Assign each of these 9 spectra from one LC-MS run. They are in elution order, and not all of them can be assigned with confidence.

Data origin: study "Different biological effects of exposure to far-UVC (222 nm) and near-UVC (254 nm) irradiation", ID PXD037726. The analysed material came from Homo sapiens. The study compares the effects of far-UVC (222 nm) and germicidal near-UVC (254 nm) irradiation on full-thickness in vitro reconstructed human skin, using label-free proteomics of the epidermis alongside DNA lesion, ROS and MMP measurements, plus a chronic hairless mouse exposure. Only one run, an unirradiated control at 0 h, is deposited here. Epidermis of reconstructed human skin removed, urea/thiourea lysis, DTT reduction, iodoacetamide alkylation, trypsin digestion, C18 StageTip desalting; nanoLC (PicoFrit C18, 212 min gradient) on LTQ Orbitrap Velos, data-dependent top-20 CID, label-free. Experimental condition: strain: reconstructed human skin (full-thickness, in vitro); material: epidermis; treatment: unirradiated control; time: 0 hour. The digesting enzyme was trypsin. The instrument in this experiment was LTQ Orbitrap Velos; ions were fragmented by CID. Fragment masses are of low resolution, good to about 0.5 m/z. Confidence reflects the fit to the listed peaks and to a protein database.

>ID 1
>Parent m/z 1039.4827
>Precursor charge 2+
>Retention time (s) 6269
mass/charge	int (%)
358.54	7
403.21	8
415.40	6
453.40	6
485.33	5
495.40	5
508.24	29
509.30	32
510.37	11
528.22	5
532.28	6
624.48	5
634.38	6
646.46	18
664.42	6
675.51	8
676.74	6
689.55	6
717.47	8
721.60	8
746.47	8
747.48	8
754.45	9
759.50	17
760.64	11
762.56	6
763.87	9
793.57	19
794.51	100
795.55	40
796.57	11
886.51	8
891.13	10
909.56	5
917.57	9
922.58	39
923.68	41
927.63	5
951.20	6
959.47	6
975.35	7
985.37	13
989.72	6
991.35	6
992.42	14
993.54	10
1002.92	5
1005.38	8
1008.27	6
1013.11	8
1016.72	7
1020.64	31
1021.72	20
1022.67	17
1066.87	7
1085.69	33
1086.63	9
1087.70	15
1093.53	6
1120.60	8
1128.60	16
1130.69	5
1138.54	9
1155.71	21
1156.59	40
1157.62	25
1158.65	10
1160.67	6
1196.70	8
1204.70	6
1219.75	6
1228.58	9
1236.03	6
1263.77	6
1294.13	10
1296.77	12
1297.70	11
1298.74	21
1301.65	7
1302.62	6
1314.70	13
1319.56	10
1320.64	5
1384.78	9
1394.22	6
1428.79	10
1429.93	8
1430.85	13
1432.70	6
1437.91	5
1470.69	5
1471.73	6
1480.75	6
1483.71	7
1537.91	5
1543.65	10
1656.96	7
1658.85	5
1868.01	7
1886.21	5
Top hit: EYQLNDSAAYYLNDLER with an M+1 precursor - 80% or EYQ(+0.98)LNDSAAYYLNDLER - 5%
Either deamidation, or the instrument picked a heavier isotope.
Marked peaks for the first candidate:
m/z 403.21: b3-H2O
m/z 532.28: y4
m/z 646.46: y5
m/z 746.47: b6-NH3
m/z 759.50: y6
m/z 760.64: y6 iso1
m/z 922.58: y7
m/z 992.42: b9
m/z 993.54: b9 iso1
m/z 1085.69: y8
m/z 1086.63: y8 iso1
m/z 1138.54: b10-NH3 or y9-H2O
m/z 1155.71: b10
m/z 1156.59: y9
m/z 1157.62: y9 iso1
m/z 1296.77: y11-H2O
m/z 1297.70: y11-H2O iso1
m/z 1301.65: b11-NH3
m/z 1302.62: b11-NH3 iso1
m/z 1314.70: y11
m/z 1543.65: y13
m/z 1656.96: y14

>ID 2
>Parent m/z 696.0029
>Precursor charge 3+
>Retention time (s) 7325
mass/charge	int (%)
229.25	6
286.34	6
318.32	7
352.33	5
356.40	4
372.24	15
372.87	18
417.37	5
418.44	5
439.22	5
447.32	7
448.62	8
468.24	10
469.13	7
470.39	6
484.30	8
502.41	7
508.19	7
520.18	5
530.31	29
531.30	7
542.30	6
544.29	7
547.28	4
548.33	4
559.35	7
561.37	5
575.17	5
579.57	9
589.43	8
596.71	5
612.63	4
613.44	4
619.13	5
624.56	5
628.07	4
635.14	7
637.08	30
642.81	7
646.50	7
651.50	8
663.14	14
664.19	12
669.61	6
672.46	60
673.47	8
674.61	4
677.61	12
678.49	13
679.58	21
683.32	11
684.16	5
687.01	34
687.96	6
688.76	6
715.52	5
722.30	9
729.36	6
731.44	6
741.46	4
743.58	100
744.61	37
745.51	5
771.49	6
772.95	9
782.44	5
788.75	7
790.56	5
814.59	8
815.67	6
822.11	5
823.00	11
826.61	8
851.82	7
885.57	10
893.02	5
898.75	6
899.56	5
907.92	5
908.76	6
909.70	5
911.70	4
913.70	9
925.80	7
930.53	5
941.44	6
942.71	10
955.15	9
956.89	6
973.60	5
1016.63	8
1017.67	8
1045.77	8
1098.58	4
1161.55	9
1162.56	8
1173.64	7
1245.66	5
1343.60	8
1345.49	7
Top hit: GQVGGDVNVEMDAAPGVDLSR - 90%
Marked peaks:
m/z 372.24: y7++
m/z 589.43: y5
m/z 613.44: b7
m/z 637.08: b13++
m/z 646.50: y6
m/z 672.46: b14++
m/z 743.58: y7
m/z 744.61: y7 iso1
m/z 814.59: y8
m/z 826.61: b9
m/z 885.57: y9
m/z 1343.60: b14

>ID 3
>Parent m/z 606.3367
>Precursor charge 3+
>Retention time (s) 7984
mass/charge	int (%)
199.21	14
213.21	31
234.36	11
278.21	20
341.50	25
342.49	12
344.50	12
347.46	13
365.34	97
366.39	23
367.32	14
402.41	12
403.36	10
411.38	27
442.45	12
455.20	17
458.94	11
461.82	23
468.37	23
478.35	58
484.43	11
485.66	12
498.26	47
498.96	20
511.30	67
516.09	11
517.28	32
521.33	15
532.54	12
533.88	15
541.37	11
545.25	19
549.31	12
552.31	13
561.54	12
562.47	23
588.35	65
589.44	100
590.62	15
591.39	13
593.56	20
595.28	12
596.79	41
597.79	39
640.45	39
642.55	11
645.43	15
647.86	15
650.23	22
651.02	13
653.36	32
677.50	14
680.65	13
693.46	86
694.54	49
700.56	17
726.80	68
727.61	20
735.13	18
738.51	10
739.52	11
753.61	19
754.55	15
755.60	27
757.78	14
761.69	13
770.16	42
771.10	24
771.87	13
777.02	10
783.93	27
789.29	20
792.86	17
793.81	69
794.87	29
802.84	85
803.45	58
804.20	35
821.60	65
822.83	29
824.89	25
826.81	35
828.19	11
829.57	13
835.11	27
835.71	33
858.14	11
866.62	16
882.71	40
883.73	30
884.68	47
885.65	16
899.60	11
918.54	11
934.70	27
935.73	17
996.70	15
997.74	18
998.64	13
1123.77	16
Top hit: VLQGLEIELQSQLSMK with an M+1 precursor - 90%
Marked peaks:
m/z 213.21: b2
m/z 278.21: y2
m/z 365.34: y3
m/z 366.39: y3 iso1
m/z 478.35: y4
m/z 498.26: b9++
m/z 511.30: b5
m/z 532.54: y9++
m/z 562.47: b10++
m/z 640.45: b6
m/z 653.36: y11++
m/z 693.46: y6
m/z 694.54: y6 iso1
m/z 726.80: b13++
m/z 738.51: y13++
m/z 753.61: b7
m/z 770.16: b14++
m/z 802.84: y14++
m/z 821.60: y7
m/z 826.81: b15-H2O++
m/z 835.71: b15++
m/z 882.71: b8
m/z 934.70: y8
m/z 935.73: y8 iso1
m/z 1123.77: b10

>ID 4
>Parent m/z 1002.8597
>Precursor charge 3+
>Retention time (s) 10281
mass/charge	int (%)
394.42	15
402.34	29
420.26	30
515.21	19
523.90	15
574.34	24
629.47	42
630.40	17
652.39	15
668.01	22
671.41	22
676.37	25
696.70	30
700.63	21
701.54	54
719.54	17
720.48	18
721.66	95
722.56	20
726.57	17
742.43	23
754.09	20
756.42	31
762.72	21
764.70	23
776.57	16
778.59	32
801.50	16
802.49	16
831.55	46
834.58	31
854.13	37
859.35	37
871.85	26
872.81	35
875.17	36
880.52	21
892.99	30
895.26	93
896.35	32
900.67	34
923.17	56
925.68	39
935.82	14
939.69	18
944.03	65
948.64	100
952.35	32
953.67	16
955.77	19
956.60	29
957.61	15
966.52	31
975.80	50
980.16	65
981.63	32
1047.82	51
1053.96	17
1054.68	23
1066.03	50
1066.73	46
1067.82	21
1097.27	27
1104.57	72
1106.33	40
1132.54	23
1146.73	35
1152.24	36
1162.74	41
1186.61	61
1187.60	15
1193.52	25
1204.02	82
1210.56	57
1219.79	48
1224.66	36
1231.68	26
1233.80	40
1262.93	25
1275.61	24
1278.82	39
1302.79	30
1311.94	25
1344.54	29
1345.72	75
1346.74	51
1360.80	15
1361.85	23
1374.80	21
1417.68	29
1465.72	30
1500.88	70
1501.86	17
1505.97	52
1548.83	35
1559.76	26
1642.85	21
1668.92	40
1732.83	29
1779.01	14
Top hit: LM(+15.99)EPIYLVEIQC(+57.02)PEQVVGGIYGVLNR with an M+1 precursor - 70% or LM(+15.99)EPIYLVEIQC(+57.02)PEQ(+0.98)VVGGIYGVLNR - 15% or LM(+15.99)EPIYLVEIQ(+0.98)C(+57.02)PEQVVGGIYGVLNR - 5%
Marked peaks for the first candidate:
m/z 402.34: y3
m/z 721.66: y6
m/z 722.56: y6 iso1
m/z 834.58: y7
m/z 895.26: y16++
m/z 948.64: y9
m/z 975.80: b8
m/z 980.16: b16++
m/z 1047.82: y10
m/z 1066.03: y19++
m/z 1104.57: b9
m/z 1146.73: y11
m/z 1204.02: y21++
m/z 1224.66: b21++
m/z 1302.79: b23++
m/z 1345.72: b11
m/z 1346.74: b11 iso1
m/z 1500.88: y14
m/z 1501.86: y14 iso1
m/z 1505.97: b12

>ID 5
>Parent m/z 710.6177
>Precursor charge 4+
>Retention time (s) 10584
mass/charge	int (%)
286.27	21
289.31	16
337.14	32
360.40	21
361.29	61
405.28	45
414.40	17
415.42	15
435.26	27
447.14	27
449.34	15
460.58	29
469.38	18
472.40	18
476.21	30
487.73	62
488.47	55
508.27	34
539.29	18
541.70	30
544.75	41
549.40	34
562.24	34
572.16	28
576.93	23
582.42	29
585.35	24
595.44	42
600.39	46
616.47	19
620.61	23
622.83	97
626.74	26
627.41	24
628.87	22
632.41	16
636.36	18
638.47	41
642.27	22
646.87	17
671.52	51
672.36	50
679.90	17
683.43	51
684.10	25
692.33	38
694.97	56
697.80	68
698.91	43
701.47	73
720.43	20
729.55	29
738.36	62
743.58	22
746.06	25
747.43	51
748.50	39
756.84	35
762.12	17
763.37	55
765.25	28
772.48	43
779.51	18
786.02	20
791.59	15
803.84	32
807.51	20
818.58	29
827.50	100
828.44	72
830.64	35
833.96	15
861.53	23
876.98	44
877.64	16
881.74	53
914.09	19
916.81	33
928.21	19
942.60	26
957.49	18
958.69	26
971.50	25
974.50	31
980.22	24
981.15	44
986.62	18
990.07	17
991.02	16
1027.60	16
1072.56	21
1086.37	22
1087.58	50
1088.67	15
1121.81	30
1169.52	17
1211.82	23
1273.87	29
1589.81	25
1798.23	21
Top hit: GDLENAFLNLVQC(+57.02)IQ(+0.98)NKPLYFADR - 75% or GDLENAFLNLVQC(+57.02)IQN(+0.98)KPLYFADR - 10%
These differ only in where the modification sits.
Marked peaks for the first candidate:
m/z 286.27: b3
m/z 361.29: y3
m/z 508.27: y4
m/z 582.42: b6-H2O
m/z 600.39: b6
m/z 622.83: y15+++
m/z 671.52: y5
m/z 683.43: y11++
m/z 747.43: b7
m/z 763.37: y12++
m/z 818.58: y13-H2O++
m/z 827.50: y13++
m/z 876.98: y14++
m/z 881.74: y7
m/z 957.49: b9-NH3
m/z 974.50: b9
m/z 980.22: b17++
m/z 1087.58: b10
m/z 1088.67: b10 iso1

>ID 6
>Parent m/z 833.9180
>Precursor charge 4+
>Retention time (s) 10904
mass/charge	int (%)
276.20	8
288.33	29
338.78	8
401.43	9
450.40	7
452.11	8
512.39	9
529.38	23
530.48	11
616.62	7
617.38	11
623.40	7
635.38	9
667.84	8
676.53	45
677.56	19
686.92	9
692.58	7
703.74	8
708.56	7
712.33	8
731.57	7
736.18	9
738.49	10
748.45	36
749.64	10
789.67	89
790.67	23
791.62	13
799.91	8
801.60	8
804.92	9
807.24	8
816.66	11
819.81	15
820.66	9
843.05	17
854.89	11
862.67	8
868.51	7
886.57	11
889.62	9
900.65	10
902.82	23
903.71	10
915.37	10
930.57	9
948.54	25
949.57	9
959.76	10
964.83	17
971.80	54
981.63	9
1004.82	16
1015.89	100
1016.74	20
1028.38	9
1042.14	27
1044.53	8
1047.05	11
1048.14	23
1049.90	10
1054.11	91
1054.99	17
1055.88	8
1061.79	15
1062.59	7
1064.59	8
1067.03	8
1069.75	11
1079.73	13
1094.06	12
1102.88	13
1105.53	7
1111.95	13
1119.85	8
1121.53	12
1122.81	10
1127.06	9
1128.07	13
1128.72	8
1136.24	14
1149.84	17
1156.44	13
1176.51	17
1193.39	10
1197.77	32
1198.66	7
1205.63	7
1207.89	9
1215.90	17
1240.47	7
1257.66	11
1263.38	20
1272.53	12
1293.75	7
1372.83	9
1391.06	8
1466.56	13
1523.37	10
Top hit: TAFDEAIAELDTLNEDSYKDSTLIM(+15.99)QLLR with an M+1 precursor - 35% or TAFDEAIAELDTLN(+0.98)EDSYKDSTLIM(+15.99)QLLR - 30% or TAFDEAIAELDTLNEDSYKDSTLIM(+15.99)Q(+0.98)LLR - 5%
Marked peaks for the first candidate:
m/z 288.33: y2
m/z 401.43: y3
m/z 452.11: y7++
m/z 512.39: y4-NH3
m/z 529.38: y4
m/z 530.48: y4 iso1
m/z 617.38: b6-H2O
m/z 635.38: b6
m/z 676.53: y5
m/z 677.56: y5 iso1
m/z 748.45: b7
m/z 749.64: b7 iso1
m/z 789.67: y6
m/z 790.67: y6 iso1
m/z 801.60: b8-H2O
m/z 902.82: y7
m/z 903.71: y7 iso1
m/z 930.57: b9-H2O
m/z 948.54: b9
m/z 949.57: b9 iso1
m/z 971.80: y16++
m/z 1028.38: y17++
m/z 1054.11: y27+++
m/z 1061.79: b10
m/z 1121.53: b20++
m/z 1136.24: y19++
m/z 1176.51: b11
m/z 1205.63: y10
m/z 1215.90: b22++
m/z 1263.38: b23-H2O++
m/z 1272.53: b23++
m/z 1372.83: b13-H2O
m/z 1466.56: b26++

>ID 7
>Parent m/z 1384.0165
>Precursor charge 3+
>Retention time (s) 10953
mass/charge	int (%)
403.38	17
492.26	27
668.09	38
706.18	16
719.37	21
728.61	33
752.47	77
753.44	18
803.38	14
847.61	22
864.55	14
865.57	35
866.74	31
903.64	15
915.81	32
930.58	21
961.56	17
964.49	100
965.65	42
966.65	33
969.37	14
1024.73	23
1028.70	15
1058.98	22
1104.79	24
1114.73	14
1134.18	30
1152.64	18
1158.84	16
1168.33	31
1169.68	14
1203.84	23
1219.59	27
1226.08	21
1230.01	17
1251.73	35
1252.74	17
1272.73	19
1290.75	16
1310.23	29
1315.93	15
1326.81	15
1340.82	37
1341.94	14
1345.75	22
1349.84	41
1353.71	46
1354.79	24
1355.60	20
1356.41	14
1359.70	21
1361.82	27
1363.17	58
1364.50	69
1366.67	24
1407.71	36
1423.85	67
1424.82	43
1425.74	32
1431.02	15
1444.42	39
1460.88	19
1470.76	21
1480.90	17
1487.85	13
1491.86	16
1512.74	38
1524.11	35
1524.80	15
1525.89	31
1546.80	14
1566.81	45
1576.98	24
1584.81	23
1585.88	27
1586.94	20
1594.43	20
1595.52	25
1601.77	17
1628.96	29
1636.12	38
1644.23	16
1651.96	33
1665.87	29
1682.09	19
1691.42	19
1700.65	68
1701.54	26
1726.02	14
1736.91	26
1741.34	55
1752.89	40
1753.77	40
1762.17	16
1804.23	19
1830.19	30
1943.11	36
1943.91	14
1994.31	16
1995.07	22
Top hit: SLPEEINFIHSVFDAELSQLQTQ(+0.98)VGDTSVVLSM(+15.99)DNNR - 55% or SLPEEINFIHSVFDAELSQLQ(+0.98)TQVGDTSVVLSM(+15.99)DNNR - 5% or SLPEEINFIHSVFDAELSQ(+0.98)LQTQVGDTSVVLSM(+15.99)DNNR - 5%
These differ only in where the modification sits.
Marked peaks for the first candidate:
m/z 403.38: y3
m/z 752.47: y6
m/z 753.44: y6 iso1
m/z 865.57: y7
m/z 930.58: b8
m/z 964.49: y8
m/z 965.65: y8 iso1
m/z 1152.64: y21-H2O++ or a10
m/z 1226.08: y22++
m/z 1251.73: y11
m/z 1252.74: y11 iso1
m/z 1364.50: b24++
m/z 1366.67: y12
m/z 1423.85: y13
m/z 1424.82: y13 iso1
m/z 1491.86: b27-H2O++
m/z 1628.96: b14
m/z 1651.96: y15
m/z 1741.34: y31++
m/z 1752.89: y16
m/z 1753.77: y16 iso1

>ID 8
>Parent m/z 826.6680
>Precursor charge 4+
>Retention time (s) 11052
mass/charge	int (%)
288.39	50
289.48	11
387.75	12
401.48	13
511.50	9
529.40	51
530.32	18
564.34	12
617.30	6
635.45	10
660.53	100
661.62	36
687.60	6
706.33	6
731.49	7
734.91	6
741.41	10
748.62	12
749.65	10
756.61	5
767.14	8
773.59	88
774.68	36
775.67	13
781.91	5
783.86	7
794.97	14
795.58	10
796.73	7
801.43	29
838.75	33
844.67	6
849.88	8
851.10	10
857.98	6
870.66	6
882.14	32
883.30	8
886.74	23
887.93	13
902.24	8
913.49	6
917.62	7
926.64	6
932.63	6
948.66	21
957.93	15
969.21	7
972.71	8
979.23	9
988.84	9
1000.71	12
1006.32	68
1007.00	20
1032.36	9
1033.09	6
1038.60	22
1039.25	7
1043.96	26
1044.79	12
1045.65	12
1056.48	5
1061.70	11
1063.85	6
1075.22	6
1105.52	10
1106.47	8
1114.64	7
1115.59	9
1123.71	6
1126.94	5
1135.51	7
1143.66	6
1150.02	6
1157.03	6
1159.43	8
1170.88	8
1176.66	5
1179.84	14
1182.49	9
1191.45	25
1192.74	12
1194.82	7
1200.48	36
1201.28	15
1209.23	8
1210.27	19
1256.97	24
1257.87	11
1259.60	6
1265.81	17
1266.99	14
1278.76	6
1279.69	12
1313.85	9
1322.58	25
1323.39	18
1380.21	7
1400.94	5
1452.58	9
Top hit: TAFDEAIAELDTLSEESYKDSTLIMQLLR with an M+1 precursor - 70% or TAFDEAIAELDTLSEESYKDSTLIMQ(+0.98)LLR - 10%
Either deamidation, or the instrument picked a heavier isotope.
Marked peaks for the first candidate:
m/z 288.39: y2
m/z 401.48: y3
m/z 511.50: y4-H2O
m/z 529.40: y4
m/z 530.32: y4 iso1
m/z 564.34: b5
m/z 617.30: b6-H2O
m/z 635.45: b6
m/z 660.53: y5
m/z 661.62: y5 iso1
m/z 756.61: y6-NH3
m/z 773.59: y6
m/z 774.68: y6 iso1
m/z 794.97: b15-H2O++
m/z 801.43: b8-H2O
m/z 886.74: y7
m/z 887.93: y7 iso1
m/z 1061.70: b10
m/z 1176.66: b11
m/z 1209.23: b22++
m/z 1256.97: b23-H2O++
m/z 1265.81: b23++
m/z 1322.58: b24++

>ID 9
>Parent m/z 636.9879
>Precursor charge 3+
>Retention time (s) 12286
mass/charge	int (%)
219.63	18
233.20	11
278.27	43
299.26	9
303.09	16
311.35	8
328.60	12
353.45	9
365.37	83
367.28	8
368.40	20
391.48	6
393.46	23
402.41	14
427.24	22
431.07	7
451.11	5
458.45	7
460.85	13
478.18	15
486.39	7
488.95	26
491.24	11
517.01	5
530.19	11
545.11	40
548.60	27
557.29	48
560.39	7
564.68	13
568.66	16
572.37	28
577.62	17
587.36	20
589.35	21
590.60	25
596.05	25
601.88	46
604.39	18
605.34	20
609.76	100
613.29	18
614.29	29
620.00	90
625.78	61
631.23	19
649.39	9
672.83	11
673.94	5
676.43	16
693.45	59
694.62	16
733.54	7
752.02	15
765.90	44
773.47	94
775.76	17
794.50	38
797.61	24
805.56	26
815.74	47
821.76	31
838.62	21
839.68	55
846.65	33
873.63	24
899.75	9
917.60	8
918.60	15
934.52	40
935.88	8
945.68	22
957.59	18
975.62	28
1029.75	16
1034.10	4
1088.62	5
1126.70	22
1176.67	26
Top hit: TM(+15.99)QNLEIELQSQLSMK - 90%
Marked peaks:
m/z 278.27: y2
m/z 365.37: y3
m/z 367.28: b6++
m/z 491.24: b4
m/z 545.11: b9++
m/z 587.36: b5-NH3
m/z 604.39: b5
m/z 631.23: p-H2O+++
m/z 676.43: y6-NH3
m/z 693.45: y6
m/z 694.62: y6 iso1
m/z 733.54: b6
m/z 821.76: y7
m/z 846.65: b7
m/z 917.60: y8-NH3
m/z 934.52: y8
m/z 957.59: b8-H2O
m/z 975.62: b8
m/z 1088.62: b9
m/z 1176.67: y10